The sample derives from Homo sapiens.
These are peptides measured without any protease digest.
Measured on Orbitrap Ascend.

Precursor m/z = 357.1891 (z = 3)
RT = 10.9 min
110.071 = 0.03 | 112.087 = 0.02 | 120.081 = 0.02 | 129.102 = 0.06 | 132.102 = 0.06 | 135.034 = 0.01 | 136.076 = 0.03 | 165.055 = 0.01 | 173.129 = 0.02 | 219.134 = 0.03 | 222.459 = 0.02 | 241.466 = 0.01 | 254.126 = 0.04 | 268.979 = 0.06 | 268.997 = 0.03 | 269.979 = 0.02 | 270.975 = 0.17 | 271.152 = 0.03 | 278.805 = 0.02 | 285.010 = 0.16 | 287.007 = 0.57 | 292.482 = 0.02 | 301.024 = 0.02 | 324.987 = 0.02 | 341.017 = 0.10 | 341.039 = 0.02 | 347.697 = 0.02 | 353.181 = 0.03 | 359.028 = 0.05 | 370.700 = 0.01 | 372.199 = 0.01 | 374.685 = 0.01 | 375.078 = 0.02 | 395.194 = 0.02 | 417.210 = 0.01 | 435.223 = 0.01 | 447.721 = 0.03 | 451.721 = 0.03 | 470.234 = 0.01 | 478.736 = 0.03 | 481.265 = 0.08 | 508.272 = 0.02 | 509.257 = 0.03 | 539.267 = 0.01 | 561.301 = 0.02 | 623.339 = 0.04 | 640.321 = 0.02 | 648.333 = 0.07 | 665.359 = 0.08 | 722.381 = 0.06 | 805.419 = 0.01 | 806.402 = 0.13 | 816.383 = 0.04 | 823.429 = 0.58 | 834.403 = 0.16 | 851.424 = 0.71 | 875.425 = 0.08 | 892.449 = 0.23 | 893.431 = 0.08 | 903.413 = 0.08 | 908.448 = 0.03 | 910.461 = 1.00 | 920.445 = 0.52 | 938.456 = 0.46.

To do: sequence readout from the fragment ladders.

Since the precursor at m/z 357.1891 has charge 3+, its neutral mass is 1068.545 Da.

Reading from the C-terminal end, the y series starts at water plus a proton (19.018):
y1 132.102: +113.084 = L/I
y2 219.134: +87.032 = S
y(n) 561.301: +342.167 = possibly R + W (order not shown)
Delta (MH+ - last y): 508.25 = a gap, not read here

b series, read from the N-terminus, starting from a proton (1.007):
b2 271.152: +270.145 = possibly N + R (order not shown)
b3 372.199: +101.047 = T
b4 509.257: +137.058 = H
b5 665.359: +156.102 = R
b6 722.381: +57.022 = G
b7 851.424: +129.043 = E
b8 938.456: +87.032 = S
From: last b ion; to: whole peptide (MH+ - H2O); difference: 113.09 = L/I

That gives {270.145}THRGESL; these steps do not settle the rest. I and L are not distinguished.

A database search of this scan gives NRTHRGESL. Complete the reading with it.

270.145 = NR (calculated 270.144)
Calculated mass 1068.542 Da; observed 1068.545 Da.

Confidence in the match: secure, 99%
Labelled peaks: immonium H 110.07, immonium R-17 112.09, y1 132.10, y2 219.13, b2-17 254.13, b2 271.15, b6-17^2+ 353.18, b3 372.20, b7-18^2+ 417.21, a4 481.27, b4 509.26, y5 561.30, b5-17 648.33, b5 665.36, b6 722.38, a7 823.43, b7-17 834.40, b7 851.42, a8 910.46, b8-18 920.45, b8 938.46